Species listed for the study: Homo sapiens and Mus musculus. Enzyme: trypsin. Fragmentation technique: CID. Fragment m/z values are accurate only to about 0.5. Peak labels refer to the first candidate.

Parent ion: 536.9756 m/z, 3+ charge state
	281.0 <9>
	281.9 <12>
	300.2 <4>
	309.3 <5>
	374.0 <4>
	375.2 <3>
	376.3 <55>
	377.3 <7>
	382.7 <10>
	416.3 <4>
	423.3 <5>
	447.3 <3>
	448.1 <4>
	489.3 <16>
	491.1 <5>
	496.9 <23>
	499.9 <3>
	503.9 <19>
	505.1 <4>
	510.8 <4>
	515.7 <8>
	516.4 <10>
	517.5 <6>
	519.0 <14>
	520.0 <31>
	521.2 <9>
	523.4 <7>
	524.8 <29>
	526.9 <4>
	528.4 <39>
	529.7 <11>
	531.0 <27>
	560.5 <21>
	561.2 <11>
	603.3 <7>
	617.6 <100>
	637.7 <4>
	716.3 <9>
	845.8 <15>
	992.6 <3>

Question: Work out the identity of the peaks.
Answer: 309.3 y3 2+ | 376.3 y1 | 377.3 y1 M+1 | 382.7 y4 2+ | 423.3 b5 2+ | 447.3 y5 2+ | 489.3 y2 | 496.9 b6 2+ | 503.9 y6 2+ | 531.0 p-H2O 3+ | 560.5 y7 2+ | 561.2 b7 2+ | 603.3 b3 | 617.6 b8 2+ or y3 | 716.3 b4 | 992.6 b6

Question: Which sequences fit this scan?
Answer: (+229.16)-MEILEM(+15.99)QLK(+229.16) 99%